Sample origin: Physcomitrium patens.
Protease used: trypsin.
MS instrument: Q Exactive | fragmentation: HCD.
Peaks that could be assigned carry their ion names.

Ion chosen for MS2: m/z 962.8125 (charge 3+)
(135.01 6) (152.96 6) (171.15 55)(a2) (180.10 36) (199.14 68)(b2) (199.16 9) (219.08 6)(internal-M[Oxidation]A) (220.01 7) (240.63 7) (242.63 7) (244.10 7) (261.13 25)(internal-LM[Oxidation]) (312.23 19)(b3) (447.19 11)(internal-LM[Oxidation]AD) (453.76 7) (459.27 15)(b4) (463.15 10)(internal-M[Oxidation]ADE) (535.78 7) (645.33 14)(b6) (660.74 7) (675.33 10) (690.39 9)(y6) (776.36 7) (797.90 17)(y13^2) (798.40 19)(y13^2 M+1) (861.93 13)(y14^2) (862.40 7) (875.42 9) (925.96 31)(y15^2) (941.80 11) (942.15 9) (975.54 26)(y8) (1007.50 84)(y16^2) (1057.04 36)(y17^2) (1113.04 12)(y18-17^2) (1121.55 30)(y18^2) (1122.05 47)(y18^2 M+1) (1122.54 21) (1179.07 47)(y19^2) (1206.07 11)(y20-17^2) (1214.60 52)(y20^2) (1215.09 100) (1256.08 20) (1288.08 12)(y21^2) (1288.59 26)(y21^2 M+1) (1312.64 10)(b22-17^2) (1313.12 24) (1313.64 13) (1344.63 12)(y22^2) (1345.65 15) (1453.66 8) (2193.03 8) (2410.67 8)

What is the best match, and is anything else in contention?
VVLM[Oxidation]ADEVYQQNVYQDERPFISAR
Probability correct: 99%
Other contenders: none close